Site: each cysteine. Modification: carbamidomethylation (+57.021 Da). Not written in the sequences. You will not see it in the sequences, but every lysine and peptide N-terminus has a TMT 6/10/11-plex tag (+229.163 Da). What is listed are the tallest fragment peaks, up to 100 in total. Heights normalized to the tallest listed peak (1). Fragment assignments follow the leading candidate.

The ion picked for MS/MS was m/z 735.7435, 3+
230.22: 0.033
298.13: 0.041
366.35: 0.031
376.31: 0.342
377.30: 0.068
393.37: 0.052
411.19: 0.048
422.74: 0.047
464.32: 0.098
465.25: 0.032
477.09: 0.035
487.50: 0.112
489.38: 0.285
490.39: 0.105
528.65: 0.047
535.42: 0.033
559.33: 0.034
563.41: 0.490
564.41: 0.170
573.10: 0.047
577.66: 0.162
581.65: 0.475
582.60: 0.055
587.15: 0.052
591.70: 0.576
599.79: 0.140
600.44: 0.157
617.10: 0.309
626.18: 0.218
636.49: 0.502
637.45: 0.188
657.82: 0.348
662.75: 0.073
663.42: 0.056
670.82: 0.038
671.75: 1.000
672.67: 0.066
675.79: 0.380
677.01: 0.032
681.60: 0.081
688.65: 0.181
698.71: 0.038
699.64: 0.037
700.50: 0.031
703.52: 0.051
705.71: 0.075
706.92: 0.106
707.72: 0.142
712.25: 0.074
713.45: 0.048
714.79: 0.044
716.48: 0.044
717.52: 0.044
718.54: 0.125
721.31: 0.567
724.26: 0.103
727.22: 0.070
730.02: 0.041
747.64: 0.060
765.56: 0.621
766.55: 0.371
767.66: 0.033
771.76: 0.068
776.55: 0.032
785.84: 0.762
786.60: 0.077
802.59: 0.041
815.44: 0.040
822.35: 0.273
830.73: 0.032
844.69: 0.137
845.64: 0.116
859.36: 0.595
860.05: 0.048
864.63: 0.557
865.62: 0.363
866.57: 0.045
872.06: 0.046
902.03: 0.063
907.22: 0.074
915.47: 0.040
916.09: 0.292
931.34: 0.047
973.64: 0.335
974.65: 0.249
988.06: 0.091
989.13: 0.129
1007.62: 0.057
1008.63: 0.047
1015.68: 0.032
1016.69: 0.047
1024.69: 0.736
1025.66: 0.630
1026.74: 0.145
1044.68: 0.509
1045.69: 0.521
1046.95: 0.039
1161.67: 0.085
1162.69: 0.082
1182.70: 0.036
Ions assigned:
376.31: y1 +K
489.38: y2 +L
636.49: y3 +F
765.56: y4 +E
864.63: y5 +V
1024.69: y6 +C
1161.67: y7 +H
617.10: y8²⁺ +A
681.60: y9²⁺ +E
822.35: y12²⁺ +PAL
393.37: b1 +Y
464.32: b2 +A
563.41: b3 +V
844.69: b6 +PAL
973.64: b7 +E
487.50: b7²⁺
1044.68: b8 +A
591.70: b9²⁺ +H
671.75: b10²⁺ +C
721.31: b11²⁺ +V
785.84: b12²⁺ +E
859.36: b13²⁺ +F
1007.62: y6-NH3
535.42: a3
581.65: y7²⁺ or y13³⁺
377.30: y1 13C
465.25: b2 13C
490.39: y2 13C
564.41: b3 13C
637.45: y3 13C
766.55: y4 13C
865.62: y5 13C
974.65: b7 13C
Ranked matches:
1) YAVPALEAHCVEFLK [very strong, 99%]
Intensity explained: 64% | Protein's organism: Homo sapiens | Measured neutral mass: 2204.209 Da

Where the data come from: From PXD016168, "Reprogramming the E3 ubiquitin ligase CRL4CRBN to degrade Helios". The analysed material came from Homo sapiens. Experimental condition: run type: fraction series; strain: Jurkat; material: cells; health: T-cell acute lymphoblastic leukemia cell line; time: 4 hours; tmt channels: vehicle (DMSO) x3, ALV1 1 µM, ALV2 1 µM; fraction: 21. The proteins were cleaved with trypsin. Setup: Orbitrap Fusion Lumos, CID. Fragments were measured at unit resolution, so match them within 0.5 m/z.